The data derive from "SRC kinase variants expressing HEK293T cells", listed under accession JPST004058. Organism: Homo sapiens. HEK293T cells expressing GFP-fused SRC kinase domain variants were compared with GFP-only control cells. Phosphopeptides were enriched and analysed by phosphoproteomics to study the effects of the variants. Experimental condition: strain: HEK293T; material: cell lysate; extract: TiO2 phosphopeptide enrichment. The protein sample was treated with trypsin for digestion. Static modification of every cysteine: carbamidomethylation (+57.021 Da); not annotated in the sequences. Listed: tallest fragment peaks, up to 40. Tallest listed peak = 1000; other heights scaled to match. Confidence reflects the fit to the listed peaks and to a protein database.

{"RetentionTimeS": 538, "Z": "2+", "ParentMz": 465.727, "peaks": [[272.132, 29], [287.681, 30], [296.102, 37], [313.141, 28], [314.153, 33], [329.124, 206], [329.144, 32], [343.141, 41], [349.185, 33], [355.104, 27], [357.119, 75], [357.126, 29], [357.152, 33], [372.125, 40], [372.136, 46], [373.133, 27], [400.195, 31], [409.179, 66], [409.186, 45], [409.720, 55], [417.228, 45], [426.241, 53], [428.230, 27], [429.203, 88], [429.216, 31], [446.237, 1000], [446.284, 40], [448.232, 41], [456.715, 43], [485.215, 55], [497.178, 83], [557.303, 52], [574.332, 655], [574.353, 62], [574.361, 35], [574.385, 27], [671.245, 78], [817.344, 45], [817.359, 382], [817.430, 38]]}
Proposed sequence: IY(ph)KPSSR (99%)
Calculated mass: 929.4372 Da | Share of listed intensity explained: 68% | Backbone bonds with an ion: 4 of 6 | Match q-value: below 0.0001 | Protein match: U2 snRNP-associated SURP motif-containing protein (U2SURP, O15042) | Protein positions: 157-163 | Neutral mass: 929.439 Da
Assigned peaks: a2 at 329.12, y3 at 349.19, b2 at 357.12, y6²⁺ at 409.19, y4-H2O at 428.23, y4-NH3 at 429.22, y4 at 446.24, parent-H2O²⁺ at 456.72, b3 at 485.22, y5-NH3 at 557.30, y5 at 574.33, y6 at 817.36